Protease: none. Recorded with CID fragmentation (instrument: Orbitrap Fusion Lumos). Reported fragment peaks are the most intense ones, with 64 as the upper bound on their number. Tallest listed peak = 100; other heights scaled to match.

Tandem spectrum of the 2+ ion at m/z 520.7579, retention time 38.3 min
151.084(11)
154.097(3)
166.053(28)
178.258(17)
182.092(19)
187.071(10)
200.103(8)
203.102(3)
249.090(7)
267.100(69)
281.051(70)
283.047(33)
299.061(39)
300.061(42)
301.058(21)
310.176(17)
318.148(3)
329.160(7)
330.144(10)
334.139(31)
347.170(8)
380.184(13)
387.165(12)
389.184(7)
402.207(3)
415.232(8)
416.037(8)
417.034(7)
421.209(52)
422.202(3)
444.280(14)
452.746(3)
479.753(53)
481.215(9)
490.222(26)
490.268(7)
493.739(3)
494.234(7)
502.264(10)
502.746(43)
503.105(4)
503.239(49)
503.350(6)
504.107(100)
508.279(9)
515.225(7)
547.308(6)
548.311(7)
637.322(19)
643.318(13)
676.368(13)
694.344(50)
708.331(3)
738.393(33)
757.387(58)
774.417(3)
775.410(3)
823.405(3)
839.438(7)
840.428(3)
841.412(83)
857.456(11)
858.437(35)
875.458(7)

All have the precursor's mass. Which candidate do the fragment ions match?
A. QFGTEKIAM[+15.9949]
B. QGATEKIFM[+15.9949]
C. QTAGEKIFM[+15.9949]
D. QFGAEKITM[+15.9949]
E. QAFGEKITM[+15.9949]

(E)

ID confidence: confident, 99%
Explained peaks:
- y7, 841.412
- y2, 267.100
- b7-NH3, 757.387
- y7²⁺, 421.209
- y6, 694.344
- b8-NH3, 858.437
- int FGE, 334.139
- y1, 166.053
- b2-H2O, 182.092
- y5, 637.322
- y4-CH4SO, 444.280
- b6-H2O, 643.318
- y3, 380.184
- b4-NH3, 387.165
- b8-H2O, 857.456
- int GE, 187.071
- b3-NH3, 330.144
- y4, 508.279
- b2, 200.103
- b3, 347.170
- b8, 875.458
- b3-H2O, 329.160
- y2-H2O, 249.090
- b5-H2O, 515.225
- y4-H2O, 490.268
- b7, 774.417
- y2-CH4SO, 203.102
- y7-H2O, 823.405